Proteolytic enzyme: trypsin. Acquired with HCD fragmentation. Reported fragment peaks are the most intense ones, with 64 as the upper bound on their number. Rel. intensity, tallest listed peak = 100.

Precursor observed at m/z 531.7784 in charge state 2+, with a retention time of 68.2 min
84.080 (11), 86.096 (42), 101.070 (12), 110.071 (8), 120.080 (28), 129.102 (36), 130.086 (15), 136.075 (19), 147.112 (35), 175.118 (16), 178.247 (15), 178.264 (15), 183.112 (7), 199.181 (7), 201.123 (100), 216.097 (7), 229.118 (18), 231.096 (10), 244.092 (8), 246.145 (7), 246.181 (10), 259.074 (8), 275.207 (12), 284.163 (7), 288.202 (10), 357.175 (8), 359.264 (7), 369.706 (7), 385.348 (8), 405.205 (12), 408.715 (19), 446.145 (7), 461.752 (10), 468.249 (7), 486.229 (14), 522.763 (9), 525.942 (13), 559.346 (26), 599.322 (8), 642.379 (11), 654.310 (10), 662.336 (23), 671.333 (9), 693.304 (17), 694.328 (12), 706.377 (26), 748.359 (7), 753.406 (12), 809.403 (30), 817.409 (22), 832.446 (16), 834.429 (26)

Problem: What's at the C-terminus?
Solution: That is lysine (K).

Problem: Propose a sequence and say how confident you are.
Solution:
  DLQM[Oxidation]AELVK	secure

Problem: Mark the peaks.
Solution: immonium K-NH3 at 84.080, immonium L/I at 86.096, immonium Q at 101.070, y1-H2O at 129.102, y1-NH3 at 130.086, y1 at 147.112, a2 at 201.123, b2 at 229.118, y2 at 246.181, b3 at 357.175, y3 at 359.264, y7-H2O++ at 408.715, y5 at 559.346, y6-CH4SO at 642.379, y6 at 706.377, y7-NH3 at 817.409, y7 at 834.429

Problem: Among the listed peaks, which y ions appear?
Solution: y1, y2, y3, y5, y6 and y7.

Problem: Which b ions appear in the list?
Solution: b2 and b3.

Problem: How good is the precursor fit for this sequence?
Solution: The calculated m/z is 531.7786, so the error is -0.4 ppm.

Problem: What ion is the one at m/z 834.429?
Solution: Identity of m/z 834.429: y7 - the last 7 residues (QMAELVK), charge 1+.